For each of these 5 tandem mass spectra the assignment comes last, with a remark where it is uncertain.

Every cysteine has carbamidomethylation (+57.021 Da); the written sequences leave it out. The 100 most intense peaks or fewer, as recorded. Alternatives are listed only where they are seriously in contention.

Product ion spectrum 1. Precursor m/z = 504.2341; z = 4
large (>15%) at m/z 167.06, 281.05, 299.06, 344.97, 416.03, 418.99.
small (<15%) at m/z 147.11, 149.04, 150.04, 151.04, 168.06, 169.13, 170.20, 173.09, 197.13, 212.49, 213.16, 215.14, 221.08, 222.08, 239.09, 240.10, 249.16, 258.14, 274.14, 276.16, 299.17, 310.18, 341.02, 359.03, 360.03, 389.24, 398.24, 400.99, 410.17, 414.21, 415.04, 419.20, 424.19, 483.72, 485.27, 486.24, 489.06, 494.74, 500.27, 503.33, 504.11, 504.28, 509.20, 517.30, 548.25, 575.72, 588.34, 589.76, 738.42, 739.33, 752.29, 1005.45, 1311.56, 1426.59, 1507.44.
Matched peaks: y1 (147.11); a2 (249.16); y2-H2O (258.14); y2 (276.16); y3 (389.24); b3 (414.21); b7^2 (419.20); b8^2 (483.72); y4-NH3 (500.27); y4 (517.30); b9^2 (548.25); y5 (588.34); b10-H2O^2 (589.76); b11 (1311.56); b12 (1426.59)
Interpretation: YLHSQAHEETDDAQIEK
Estimated confidence: highly likely
Modifications: none
Source protein: Membrane fusion protein, multidrug efflux system (SAMN05444388_102477, A0A1M5JDU9)
Taxon: Flavobacterium johnsoniae
Precursor neutral mass: 2012.907 Da

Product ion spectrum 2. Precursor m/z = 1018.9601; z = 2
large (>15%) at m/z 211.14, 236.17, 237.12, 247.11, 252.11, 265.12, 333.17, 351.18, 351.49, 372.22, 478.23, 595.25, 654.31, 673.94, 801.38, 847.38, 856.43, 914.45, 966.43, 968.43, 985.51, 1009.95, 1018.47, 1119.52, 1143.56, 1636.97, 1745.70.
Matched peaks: a2 (237.12); b2-H2O (247.11); b2 (265.12); y6 (654.31); y7 (801.38); y8 (914.45); y9 (985.51); prec-H2O^2 (1009.95); y11 (1143.56)
Interpretation: YTYSSEYSAALFGETYGK
Estimated confidence: highly likely
Modifications: none
Precursor neutral mass: 2035.906 Da

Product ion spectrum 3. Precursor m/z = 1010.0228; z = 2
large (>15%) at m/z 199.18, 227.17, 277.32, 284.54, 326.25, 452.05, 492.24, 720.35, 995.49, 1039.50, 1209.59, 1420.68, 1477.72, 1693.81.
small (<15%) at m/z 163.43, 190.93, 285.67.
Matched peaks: a2 (199.18); b2 (227.17); b3 (326.25); y5 (492.24); y7 (720.35); y10 (1039.50); y12 (1209.59); y14 (1420.68); y15 (1477.72); y17 (1693.81)
Interpretation: LLVSEGPNGLGVYDINSGSK
Estimated confidence: highly likely
Modifications: none
Source protein: LVIVD repeat protein (Fjoh_2960, A5FFN4)
Taxon: Flavobacterium johnsoniae
Precursor neutral mass: 2018.031 Da

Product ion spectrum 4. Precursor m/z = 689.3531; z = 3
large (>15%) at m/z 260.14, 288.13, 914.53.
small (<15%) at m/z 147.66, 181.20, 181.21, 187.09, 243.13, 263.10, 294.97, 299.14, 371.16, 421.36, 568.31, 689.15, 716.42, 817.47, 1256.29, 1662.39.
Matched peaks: internal LE (243.13); a2 (260.14); internal FD (263.10); b2 (288.13); internal PTANAL (568.31); y7 (716.42); y8 (817.47); y9 (914.53)
Interpretation: TWLESTAFDTPTANALLSK
Estimated confidence: about even
Precursor neutral mass: 2065.037 Da

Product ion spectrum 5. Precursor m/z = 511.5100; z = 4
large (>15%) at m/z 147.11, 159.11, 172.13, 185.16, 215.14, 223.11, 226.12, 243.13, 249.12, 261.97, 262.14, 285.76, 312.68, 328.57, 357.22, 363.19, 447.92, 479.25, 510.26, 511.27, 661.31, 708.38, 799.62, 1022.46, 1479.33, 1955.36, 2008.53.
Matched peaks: y1 (147.11); a2 (185.16); y2 (262.14); y3 (363.19); b11^2 (661.31); b8 (1022.46)
Interpretation: VIQHEYDHIEGVLFTDK
Estimated confidence: highly likely
Modifications: none
Source protein: Peptide deformylase (def, A5FGV5)
Taxon: Flavobacterium johnsoniae
Precursor neutral mass: 2042.011 Da

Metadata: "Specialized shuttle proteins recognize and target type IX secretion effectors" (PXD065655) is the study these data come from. The sample derives from Flavobacterium johnsoniae. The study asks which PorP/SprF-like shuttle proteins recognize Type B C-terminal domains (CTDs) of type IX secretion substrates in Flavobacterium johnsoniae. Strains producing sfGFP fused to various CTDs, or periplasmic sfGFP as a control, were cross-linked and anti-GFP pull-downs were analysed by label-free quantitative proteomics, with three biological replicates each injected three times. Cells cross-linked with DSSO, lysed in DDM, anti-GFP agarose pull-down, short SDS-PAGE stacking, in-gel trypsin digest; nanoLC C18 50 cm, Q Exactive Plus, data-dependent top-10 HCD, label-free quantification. Proteins were subjected to digestion with trypsin. The instrument in this experiment was Q Exactive Plus. Note that fragments of known charge are reported as if singly charged.